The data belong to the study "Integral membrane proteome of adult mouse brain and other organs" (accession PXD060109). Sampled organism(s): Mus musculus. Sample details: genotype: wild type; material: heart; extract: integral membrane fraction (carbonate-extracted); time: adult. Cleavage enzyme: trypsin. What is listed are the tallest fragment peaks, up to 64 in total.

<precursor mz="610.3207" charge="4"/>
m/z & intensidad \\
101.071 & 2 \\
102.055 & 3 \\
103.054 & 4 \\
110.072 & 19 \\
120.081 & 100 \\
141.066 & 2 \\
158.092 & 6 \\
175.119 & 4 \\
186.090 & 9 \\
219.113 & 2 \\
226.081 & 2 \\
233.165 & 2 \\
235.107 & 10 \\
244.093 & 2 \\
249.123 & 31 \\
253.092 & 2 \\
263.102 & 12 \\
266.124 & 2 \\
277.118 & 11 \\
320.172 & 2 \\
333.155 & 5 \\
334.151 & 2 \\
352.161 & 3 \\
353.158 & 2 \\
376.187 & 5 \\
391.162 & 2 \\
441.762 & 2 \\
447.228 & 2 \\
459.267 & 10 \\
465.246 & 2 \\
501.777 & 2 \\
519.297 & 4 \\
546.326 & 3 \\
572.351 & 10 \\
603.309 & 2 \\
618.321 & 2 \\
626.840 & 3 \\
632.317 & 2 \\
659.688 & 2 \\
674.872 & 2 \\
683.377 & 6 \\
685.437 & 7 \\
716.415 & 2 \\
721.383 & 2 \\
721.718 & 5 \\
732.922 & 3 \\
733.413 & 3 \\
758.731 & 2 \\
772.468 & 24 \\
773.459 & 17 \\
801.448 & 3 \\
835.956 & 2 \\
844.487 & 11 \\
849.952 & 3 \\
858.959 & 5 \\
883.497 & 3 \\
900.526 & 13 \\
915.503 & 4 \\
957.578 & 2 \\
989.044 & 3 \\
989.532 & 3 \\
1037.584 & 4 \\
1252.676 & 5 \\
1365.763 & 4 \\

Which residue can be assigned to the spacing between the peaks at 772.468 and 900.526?
The distance between the peaks is 128.058, which fits the residue mass of glutamine (Q), 128.059.

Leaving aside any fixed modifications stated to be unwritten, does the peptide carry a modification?
Yes, it has formylation on S7.

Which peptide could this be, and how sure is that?
FENAFLS(fo)HVISQHQSLLGNIR - 0.90

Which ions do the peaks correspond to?
120.081 = immonium F, 249.123 = a2, 772.468 = y7, 110.072 = immonium H, 900.526 = y8, 277.118 = b2, 572.351 = y5, 459.267 = y4, 685.437 = y6, 158.092 = y1-NH3, 683.377 = y12^2, 333.155 = internal NAF, 376.187 = internal FLS(fo), 721.718 = y19^3 isotope, 858.959 = y15^2, 1252.676 = y11, 915.503 = y16^2, 1037.584 = y9, 519.297 = y9^2, 175.119 = y1, 1365.763 = y12, 626.840 = y11^2, 849.952 = y15-H2O^2, 989.044 = y17^2, 732.922 = y13^2, 883.497 = y8-NH3, 102.055 = immonium E, 801.448 = y14^2, 352.161 = internal S(fo)HV, 441.762 = y8-H2O^2, 659.688 = y17^3, 721.383 = y19^3, 101.071 = immonium Q, 465.246 = internal LS(fo)HV, 226.081 = internal EN-H2O, 244.093 = internal EN, 674.872 = y12-NH3^2, 334.151 = internal S(fo)HV-H2O, 253.092 = internal S(fo)H, 353.158 = internal SQH, 266.124 = internal QH, 618.321 = y11-NH3^2, 391.162 = b3, 219.113 = internal AF